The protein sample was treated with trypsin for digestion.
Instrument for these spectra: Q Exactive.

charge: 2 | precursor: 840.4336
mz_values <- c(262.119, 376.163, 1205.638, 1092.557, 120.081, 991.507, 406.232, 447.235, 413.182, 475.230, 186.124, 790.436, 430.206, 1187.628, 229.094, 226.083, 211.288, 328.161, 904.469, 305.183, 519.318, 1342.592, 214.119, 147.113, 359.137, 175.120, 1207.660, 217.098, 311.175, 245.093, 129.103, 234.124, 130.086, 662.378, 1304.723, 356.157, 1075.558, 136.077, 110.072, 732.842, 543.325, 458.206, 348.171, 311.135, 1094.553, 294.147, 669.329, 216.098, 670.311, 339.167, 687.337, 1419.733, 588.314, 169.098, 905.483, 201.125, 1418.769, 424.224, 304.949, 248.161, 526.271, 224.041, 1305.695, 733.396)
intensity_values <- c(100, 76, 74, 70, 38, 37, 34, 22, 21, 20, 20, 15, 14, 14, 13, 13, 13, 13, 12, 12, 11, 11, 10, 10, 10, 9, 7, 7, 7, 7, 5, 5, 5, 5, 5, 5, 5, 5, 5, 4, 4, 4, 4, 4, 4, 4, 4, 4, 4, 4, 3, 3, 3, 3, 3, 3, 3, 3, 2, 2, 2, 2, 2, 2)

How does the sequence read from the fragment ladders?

Precursor m/z 840.4336, charge 2+, neutral mass 1678.853 Da.

y ions: C-terminus first, starting mass water plus a proton (19.018):
y1 147.113: +128.095 = K
y2 248.161: +101.048 = T
y3 305.183: +57.022 = G
y4 406.232: +101.049 = T
y5 519.318: +113.086 = L/I
y6 662.378: +143.060 = E(+14.02)
y? 790.436: +128.058 = maybe Q, or A + G; order not shown
y? 904.469: +114.033 = N
y? 991.507: +87.038 = S
y? 1092.557: +101.050 = T
y? 1205.638: +113.081 = L/I
y? 1304.723: +99.085 = V
y? 1418.769: +114.046 = N
Step from the final y ion to the whole peptide (MH+): 261.09 = maybe M(+15.99) + N; order not shown

The b series is read from the N-terminus and starts from a proton (1.007):
b2 262.119: +261.112 = maybe F + N; order not shown
b3 376.163: +114.044 = N
b4 475.230: +99.067 = V
b5 588.314: +113.084 = L/I

What the steps support is {261.112}NVLTSN{128.058}E(+14.02)LTGTK; they leave the rest open. Mass does not tell L from I, so L stands for either.

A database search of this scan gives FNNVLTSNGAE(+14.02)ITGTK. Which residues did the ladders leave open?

The gap of 261.112 is FN, calculated 261.111.
The gap of 128.058 is GA, calculated 128.059.
Peptide mass: 1678.853 Da (calculated).

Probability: 90%
Assignments:
immonium F: 120.081
y1-H2O: 129.103
y1-NH3: 130.086
y1: 147.113
int NV-CO: 186.124
int NV: 214.119
int NN: 229.094
a2: 234.124
b2-NH3: 245.093
y2: 248.161
b2: 262.119
y3: 305.183
int NNV: 328.161
a3: 348.171
b3-NH3: 359.137
b3: 376.163
y4: 406.232
a4: 447.235
b4-NH3: 458.206
b4: 475.230
y5: 519.318
b5: 588.314
y6: 662.378
y8: 790.436
y9: 904.469
y10: 991.507
y11: 1092.557
y12-H2O: 1187.628
y12: 1205.638
y13: 1304.723
y14: 1418.769